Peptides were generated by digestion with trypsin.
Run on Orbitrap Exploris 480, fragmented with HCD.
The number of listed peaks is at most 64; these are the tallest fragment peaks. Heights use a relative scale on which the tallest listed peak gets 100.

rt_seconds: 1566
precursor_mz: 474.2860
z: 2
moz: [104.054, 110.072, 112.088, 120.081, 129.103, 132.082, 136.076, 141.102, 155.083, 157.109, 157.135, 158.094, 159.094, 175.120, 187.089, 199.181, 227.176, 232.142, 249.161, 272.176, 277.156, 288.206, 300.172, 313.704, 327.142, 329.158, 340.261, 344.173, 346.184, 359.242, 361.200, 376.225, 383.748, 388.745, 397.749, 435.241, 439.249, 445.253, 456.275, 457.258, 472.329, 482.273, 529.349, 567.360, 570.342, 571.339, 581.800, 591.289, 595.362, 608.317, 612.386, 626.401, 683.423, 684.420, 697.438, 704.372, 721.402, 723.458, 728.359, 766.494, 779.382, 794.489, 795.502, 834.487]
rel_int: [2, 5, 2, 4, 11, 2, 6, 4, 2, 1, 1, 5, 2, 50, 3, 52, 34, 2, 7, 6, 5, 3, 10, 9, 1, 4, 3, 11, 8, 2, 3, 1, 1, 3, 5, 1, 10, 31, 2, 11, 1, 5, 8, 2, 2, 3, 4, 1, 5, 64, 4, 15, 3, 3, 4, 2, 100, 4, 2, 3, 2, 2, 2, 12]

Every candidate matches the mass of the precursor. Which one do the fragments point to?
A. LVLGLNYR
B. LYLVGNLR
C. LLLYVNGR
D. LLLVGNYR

Answer C: LLLYVNGR.

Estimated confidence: 0.90
Ions assigned:
- 721.402: y6
- 608.317: y5
- 199.181: a2
- 175.120: y1
- 227.176: b2
- 445.253: y4
- 834.487: y7
- 346.184: y3
- 249.161: LY-CO internal
- 136.076: immonium Y
- 158.094: y1-NH3
- 277.156: LY internal
- 329.158: y3-NH3
- 340.261: b3
- 704.372: y6-NH3
- 112.088: immonium R-NH3
- 232.142: y2
- 157.109: y1-H2O
- 591.289: y5-NH3
- 376.225: LYV internal